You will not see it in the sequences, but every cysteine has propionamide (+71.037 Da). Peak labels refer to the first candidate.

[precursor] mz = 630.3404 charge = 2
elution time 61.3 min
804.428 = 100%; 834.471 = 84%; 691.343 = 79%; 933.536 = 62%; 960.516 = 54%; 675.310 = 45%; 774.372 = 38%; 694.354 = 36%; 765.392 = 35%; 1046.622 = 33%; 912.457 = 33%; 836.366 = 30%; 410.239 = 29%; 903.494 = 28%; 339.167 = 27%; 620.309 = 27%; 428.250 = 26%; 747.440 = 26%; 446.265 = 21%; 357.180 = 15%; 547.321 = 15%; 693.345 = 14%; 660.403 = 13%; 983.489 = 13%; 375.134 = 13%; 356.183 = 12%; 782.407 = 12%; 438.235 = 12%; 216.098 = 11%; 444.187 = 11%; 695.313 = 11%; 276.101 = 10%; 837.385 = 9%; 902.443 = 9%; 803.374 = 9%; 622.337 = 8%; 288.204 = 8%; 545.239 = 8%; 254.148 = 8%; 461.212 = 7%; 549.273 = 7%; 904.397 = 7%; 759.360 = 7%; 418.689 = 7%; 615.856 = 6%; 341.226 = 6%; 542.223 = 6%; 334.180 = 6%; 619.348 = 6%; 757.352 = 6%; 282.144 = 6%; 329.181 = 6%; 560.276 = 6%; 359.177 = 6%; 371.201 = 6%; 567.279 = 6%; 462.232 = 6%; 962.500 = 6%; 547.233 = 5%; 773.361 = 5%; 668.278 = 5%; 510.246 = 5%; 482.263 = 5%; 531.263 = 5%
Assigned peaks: 446.265 is y4; 620.309 is y5 +C; 691.343 is y6 +A; 804.428 is y7 +I; 903.494 is y8 +V; 960.516 is y9 +G; 357.180 is b4; 428.250 is y4-H2O; 282.144 is b3-H2O; 339.167 is b4-H2O; 438.235 is b5-H2O; 329.181 is a4; 359.177 is internal-IAC
Proposed sequence: EGLGVIACIGEK
Probability: 0.99
Modified residues: only the fixed ones | Molecular formula: C54H94N14O18S | Precursor mass error: +5.7 ppm | Backbone bonds with an ion: 6 of 11 | Protein match: Triosephosphate isomerase (TPI1, P60174) | Measured neutral mass: 1258.666 Da | Order not shown by the fragments: E1-L3, I9-K12

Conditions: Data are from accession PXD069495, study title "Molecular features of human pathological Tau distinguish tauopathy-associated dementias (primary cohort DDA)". The biological material was derived from Homo sapiens. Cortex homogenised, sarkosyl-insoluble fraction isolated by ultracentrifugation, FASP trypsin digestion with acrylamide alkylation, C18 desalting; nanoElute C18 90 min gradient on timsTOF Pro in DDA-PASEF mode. Protease for the digest: trypsin. MS instrument: timsTOF Pro.